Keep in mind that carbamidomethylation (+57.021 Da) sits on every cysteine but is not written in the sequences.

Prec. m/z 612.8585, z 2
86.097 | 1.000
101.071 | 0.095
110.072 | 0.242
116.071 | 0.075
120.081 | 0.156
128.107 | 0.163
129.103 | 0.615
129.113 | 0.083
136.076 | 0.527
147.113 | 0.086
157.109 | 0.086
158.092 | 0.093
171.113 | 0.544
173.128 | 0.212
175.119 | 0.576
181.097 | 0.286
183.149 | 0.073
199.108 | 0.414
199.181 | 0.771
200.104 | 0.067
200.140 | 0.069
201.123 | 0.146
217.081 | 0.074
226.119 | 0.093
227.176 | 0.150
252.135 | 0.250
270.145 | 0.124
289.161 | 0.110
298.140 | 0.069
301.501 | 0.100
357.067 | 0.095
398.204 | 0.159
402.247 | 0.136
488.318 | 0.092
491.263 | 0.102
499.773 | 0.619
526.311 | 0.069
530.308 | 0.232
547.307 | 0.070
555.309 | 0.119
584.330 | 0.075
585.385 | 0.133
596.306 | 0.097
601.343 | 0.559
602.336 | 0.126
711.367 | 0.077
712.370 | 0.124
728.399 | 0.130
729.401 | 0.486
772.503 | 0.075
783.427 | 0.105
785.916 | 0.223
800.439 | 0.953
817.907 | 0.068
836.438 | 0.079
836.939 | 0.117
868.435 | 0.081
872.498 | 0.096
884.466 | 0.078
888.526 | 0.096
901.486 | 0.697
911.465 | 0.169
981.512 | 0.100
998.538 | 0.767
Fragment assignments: 175.119 = y1, 289.161 = y2, 402.247 = y3, 530.308 = y4, 601.343 = y5, 729.401 = y6, 800.439 = y7, 901.486 = y8, 998.538 = y9, 499.773 = y9(2+), 227.176 = b2, 157.109 = y1-H2O, 158.092 = y1-NH3, 712.370 = y6-NH3, 884.466 = y8-NH3, 981.512 = y9-NH3, 491.263 = y9-NH3(2+), 547.307 = y10-H2O(2+), 199.181 = a2, 171.113 = internal-PT-CO, 181.097 = internal-PT-H2O, 199.108 = internal-PT, 200.104 = internal-AQ, 252.135 = internal-PTA-H2O, 270.145 = internal-PTA, 398.204 = internal-PTAQ, 86.097 = immonium L/I, 101.071 = immonium Q, 129.113 = immonium R
Best match: LLPTAQAQLNR
Confidence: confident
Modified residues: none | Intensity explained: 67% | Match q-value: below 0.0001 | Source protein: MoxR family ATPase (OGH68_09145, A0ABY6I7C0) | Location: 292-302 | Observed mass: 1223.702 Da | Order not fixed by the main ion series: none

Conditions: The sample under study is from Streptomyces peucetius subsp. caesius. Enzymatic digestion was performed using trypsin. Acquisition details: instrument Q Exactive HF, fragmentation HCD.